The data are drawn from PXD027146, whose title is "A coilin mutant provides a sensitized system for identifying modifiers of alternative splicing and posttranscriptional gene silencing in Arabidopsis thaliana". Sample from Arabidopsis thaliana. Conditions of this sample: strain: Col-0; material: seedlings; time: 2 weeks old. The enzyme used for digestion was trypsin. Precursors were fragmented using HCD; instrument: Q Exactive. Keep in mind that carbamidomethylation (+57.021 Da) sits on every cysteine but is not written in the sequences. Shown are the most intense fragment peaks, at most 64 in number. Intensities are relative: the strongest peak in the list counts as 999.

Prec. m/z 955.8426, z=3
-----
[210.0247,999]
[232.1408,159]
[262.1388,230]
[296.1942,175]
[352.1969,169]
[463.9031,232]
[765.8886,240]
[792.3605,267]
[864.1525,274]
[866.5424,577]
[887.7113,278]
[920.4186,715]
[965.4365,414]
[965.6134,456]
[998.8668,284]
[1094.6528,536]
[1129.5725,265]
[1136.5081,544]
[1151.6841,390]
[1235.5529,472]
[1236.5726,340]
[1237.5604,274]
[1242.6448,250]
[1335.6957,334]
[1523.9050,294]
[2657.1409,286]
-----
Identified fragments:
mz,ion
232.1408,y2 +GR
792.3605,y7
920.4186,y9 +GA
1136.5081,y11 +SE
1235.5529,y12 +V
765.8886,y15(2+) +PVV
866.5424,b8
965.6134,b9 +V
1094.6528,b10 +E
1151.6841,b11 +G
296.1942,int. PVV
Sequences that fit:
1) IIRDAILAVEGPSPVVVSEGANTMDVGR [90%]
Molecular formula: C123H209N35O41S | Monoisotopic mass: 2864.5066 Da | Error: -0.2 ppm | Matched intensity: 48% | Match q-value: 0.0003 | Observed mass: 2864.506 Da | Order taken from the database: I1-A8, P12-S13, P14-V16, S18-E19, G20-A21, N22-V26, G27-R28